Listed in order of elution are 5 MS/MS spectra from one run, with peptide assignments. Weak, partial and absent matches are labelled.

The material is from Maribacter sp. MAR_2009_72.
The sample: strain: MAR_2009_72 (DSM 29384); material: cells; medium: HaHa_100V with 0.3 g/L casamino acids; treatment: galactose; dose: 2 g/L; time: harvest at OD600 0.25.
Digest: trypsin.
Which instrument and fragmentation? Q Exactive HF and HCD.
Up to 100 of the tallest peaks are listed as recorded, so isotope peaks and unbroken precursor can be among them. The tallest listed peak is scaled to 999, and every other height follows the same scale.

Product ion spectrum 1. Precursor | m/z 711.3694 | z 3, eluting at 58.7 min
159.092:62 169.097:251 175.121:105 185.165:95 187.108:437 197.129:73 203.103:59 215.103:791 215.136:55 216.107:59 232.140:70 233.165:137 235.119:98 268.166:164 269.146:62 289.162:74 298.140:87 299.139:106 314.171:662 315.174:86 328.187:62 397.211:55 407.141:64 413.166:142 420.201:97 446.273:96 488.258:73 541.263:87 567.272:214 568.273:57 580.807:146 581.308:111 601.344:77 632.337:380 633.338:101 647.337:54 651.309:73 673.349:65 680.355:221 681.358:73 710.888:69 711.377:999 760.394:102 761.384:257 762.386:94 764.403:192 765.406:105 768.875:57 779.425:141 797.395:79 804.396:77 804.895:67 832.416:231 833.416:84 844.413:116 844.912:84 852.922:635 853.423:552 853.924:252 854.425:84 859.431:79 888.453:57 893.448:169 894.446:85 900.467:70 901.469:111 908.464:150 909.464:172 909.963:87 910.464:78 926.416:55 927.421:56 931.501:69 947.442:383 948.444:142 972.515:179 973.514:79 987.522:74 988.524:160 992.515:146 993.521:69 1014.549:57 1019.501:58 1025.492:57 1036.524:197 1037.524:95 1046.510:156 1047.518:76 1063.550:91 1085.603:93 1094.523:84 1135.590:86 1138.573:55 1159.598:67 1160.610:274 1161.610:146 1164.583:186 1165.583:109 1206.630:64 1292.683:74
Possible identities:
1. DVVLPAEDKQQEVLFMNR at M+1 (99%)
Chemical formula: C93H151N25O30S
Calculated mass: 2130.0779 Da
Explained intensity: 47%
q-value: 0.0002
Residues whose order the peaks leave open: D1-V2, E7-D8
Marked peaks:
y1 175.121
y2 289.162
y3 420.201
y4 567.272
y5 680.355
y6 779.425
y7 908.464
y8 1036.524
y9 1164.583
y10 1292.683
y12++ 768.875
y13++ 804.396
y14++ 852.922
y15++ 909.464
b2 215.103
b3 314.171
y8-NH3 1019.501
y14-NH3++ 844.413
y15-H2O++ 900.467
a2 187.108
int. PA 169.097
int. PAE 298.140
int. PAED 413.166
int. PAEDK 541.263
b2 isotope 216.107
b3 isotope 315.174
y4 isotope 568.273
y5 isotope 681.358
y13++ isotope 804.895
y14-NH3++ isotope 844.912
y14++ isotope 853.423
y14++ 2nd isotope 853.924
y14++ 3rd isotope 854.425
y15++ isotope 909.963
y15++ 2nd isotope 910.464
y8 isotope 1037.524
y9 isotope 1165.583

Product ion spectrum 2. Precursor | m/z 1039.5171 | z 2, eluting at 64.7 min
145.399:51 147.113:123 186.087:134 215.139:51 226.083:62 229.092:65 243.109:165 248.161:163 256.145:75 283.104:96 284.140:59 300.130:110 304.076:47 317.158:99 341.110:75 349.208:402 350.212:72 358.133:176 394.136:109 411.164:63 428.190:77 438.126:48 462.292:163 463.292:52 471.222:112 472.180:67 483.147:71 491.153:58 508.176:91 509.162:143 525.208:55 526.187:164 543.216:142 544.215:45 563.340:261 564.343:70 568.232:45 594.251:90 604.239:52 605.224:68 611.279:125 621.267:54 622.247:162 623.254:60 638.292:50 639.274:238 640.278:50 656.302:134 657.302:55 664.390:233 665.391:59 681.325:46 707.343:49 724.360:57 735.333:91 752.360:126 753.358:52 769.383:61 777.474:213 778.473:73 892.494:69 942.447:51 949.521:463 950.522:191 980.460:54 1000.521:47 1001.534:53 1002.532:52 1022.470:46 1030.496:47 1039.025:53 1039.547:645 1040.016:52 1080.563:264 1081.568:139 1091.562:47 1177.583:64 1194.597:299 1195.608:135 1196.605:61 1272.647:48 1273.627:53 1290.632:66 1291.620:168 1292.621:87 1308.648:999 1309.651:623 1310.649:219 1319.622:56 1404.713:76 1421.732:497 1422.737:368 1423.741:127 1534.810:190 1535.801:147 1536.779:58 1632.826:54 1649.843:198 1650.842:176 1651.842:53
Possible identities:
1. ANNQDLINNMGN[+0.9840]LTTLTTK at M+1 (90%)
Chemical formula: C85H145N25O33S
Calculated mass: 2076.0157 Da
Explained intensity: 76%
Residues whose order the peaks leave open: A1-N2
Marked peaks:
y1 147.113
y2 248.161
y3 349.208
y4 462.292
y5 563.340
y6 664.390
y7 777.474
y8 892.494
y9 949.521
y10 1080.563
y11 1194.597
y12 1308.648
y13 1421.732
y14 1534.810
y15 1649.843
b2 186.087
b3 300.130
b4 428.190
b5 543.216
b6 656.302
b7 769.383
y11-NH3 1177.583
y12-H2O 1290.632
y12-NH3 1291.620
y13-NH3 1404.713
y15-NH3 1632.826
b3-NH3 283.104
b4-NH3 411.164
b5-H2O 525.208
b5-NH3 526.187
b6-H2O 638.292
b6-NH3 639.274
b7-NH3 752.360
parent-NH3++ 1030.496
int. LT 215.139
int. NN 229.092
int. NQ 243.109
int. NQD 358.133
int. NQDL 471.222
int. NNQD 472.180
y3 isotope 350.212
y4 isotope 463.292
b5 isotope 544.215
y5 isotope 564.343
b6-NH3 isotope 640.278
b6 isotope 657.302
y6 isotope 665.391
b7-NH3 isotope 753.358
y7 isotope 778.473
y9 isotope 950.522
y10 isotope 1081.568
y11 isotope 1195.608
y11 2nd isotope 1196.605
y12-NH3 isotope 1292.621
y12 isotope 1309.651
y12 2nd isotope 1310.649
y13 isotope 1422.737
y13 2nd isotope 1423.741
y14 isotope 1535.801
y15 isotope 1650.842
y15 2nd isotope 1651.842

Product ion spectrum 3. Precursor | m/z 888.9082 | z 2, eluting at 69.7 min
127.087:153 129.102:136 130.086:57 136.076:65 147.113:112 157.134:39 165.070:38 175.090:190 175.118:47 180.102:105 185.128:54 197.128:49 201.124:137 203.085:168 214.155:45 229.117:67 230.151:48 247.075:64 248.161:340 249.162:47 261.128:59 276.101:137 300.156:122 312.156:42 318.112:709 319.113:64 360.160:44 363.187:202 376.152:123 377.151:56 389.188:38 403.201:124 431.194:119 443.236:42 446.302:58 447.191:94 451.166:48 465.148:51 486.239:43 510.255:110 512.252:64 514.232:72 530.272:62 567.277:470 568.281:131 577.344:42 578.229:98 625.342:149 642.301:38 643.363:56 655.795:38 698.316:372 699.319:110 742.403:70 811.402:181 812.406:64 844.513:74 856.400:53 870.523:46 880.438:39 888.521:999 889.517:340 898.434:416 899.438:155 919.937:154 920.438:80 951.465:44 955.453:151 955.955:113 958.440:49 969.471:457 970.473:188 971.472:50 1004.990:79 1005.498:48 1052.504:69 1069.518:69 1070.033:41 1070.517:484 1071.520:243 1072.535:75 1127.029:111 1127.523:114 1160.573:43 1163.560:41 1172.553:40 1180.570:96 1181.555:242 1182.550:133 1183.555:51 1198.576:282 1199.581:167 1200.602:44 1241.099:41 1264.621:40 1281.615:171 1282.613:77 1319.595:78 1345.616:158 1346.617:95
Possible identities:
1. AMDLM[+15.9949]QTASLMGFDTK at M+1 (99%)
Chemical formula: C74H122N18O26S3
Calculated mass: 1774.7940 Da
Explained intensity: 65%
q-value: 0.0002
Residues whose order the peaks leave open: A1-M2
Marked peaks:
y1 147.113
y2 248.161
y3 363.187
y4 510.255
y5 567.277
y6 698.316
y7 811.402
y8 898.434
y9 969.471
y10 1070.517
y11 1198.576
y12 1345.616
b2 203.085
b3 318.112
b4 431.194
b5 578.229
y1-H2O 129.102
y1-NH3 130.086
y2-H2O 230.151
y9-H2O 951.465
y10-H2O 1052.504
y11-H2O 1180.570
y11-NH3 1181.555
y12-CH4SO 1281.615
b5-CH4SO 514.232
a2 175.090
a4 403.201
parent-CH4SO++ 856.400
int. SL 201.124
int. DL 229.117
int. MD 247.075
int. LM[+15.9949] 261.128
int. M[+15.9949]Q 276.101
int. MDL 360.160
int. DLM[+15.9949] 376.152
int. M[+15.9949]QT 377.151
int. LM[+15.9949]Q 389.188
int. MGFD 451.166
y2 isotope 249.162
b3 isotope 319.113
y5 isotope 568.281
y6 isotope 699.319
y7 isotope 812.406
y8 isotope 899.438
y9 isotope 970.473
y9 2nd isotope 971.472
y10 isotope 1071.520
y11-NH3 isotope 1182.550
y11-NH3 2nd isotope 1183.555
y11 isotope 1199.581
y12-CH4SO isotope 1282.613
y12 isotope 1346.617

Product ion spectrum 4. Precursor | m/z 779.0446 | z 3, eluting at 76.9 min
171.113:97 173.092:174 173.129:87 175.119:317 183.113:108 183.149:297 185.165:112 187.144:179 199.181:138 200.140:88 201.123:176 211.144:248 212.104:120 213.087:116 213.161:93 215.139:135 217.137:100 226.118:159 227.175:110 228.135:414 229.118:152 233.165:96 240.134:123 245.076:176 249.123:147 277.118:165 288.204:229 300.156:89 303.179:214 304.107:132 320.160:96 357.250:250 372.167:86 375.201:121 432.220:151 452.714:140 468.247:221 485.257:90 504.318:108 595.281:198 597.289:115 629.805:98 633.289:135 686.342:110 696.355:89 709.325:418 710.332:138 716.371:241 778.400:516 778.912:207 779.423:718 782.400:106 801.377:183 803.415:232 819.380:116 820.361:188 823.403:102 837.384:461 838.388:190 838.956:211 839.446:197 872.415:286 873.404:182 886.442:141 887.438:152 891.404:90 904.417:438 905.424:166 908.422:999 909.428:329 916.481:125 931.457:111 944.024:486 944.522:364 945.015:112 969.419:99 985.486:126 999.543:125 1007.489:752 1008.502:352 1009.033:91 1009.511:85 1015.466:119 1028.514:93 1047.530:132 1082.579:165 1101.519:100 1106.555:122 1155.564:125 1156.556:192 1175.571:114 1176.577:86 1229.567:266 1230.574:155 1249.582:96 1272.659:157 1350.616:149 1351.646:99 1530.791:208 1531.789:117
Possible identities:
1. LNFE[+14.0157]DPAALDEVVAQNYEQR (75%)
2. LNFED[+14.0157]PAALDEVVAQNYEQR (15%)
Marked peaks under the best match:
y1 175.119
y2 303.179
y3 432.220
y4 595.281
y5 709.325
y6 837.384
y7 908.422
y8 1007.489
y9 1106.555
y11 1350.616
b2 228.135
b3 375.201
b5 633.289
b7 801.377
b8 872.415
b9 985.486
b11 1229.567
y6-H2O 819.380
y6-NH3 820.361
y7-NH3 891.404
a2 200.140
int. PAA 240.134
int. ALD 300.156
int. PAALD 468.247
int. PAALDE 597.289
y5 isotope 710.332
y6 isotope 838.388
y7 isotope 909.428
b11 isotope 1230.574

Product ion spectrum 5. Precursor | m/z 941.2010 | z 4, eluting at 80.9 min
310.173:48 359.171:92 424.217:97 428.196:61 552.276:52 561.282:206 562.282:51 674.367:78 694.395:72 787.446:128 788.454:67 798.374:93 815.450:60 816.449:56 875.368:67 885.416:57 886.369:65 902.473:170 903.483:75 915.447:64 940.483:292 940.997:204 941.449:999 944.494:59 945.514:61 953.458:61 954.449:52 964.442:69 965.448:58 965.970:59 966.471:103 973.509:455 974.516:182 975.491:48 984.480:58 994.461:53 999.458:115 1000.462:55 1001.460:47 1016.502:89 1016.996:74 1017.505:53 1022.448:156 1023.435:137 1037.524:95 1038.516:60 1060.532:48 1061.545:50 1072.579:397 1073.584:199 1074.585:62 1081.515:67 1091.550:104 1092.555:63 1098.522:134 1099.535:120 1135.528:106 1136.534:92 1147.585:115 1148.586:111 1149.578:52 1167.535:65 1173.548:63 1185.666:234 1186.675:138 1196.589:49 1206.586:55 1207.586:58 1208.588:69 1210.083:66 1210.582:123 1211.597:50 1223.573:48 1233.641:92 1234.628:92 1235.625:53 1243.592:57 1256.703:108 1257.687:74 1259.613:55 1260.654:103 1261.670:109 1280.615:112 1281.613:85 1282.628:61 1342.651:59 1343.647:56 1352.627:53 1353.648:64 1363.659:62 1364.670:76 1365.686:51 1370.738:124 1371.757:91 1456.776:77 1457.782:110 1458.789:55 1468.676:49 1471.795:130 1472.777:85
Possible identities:
1. MLNSVDDFAHLVGGSWTTDNETNALVADLLHNYK at M+1 (98%)
Chemical formula: C165H250N44O55S
Calculated mass: 3759.7839 Da
Explained intensity: 39%
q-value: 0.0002
Residues whose order the peaks leave open: L2-N3, S4-L11, G13-W16, D19-E21, Y33-K34
Marked peaks:
y2 310.173
y3 424.217
y4 561.282
y5 674.367
y6 787.446
y7 902.473
y8 973.509
y9 1072.579
y10 1185.666
y11 1256.703
y12 1370.738
y13 1471.795
y16++ 915.447
y17++ 965.970
y18++ 1016.502
y22++ 1210.083
y23++ 1259.613
y33+++ 1210.582
b3 359.171
b11 1243.592
b12 1342.651
b4-H2O 428.196
y4 isotope 562.282
y6 isotope 788.454
y7 isotope 903.483
y17++ isotope 966.471
y8 isotope 974.516
y18++ isotope 1016.996
y18++ 2nd isotope 1017.505
y9 isotope 1073.584
y9 2nd isotope 1074.585
y10 isotope 1186.675
b12 isotope 1343.647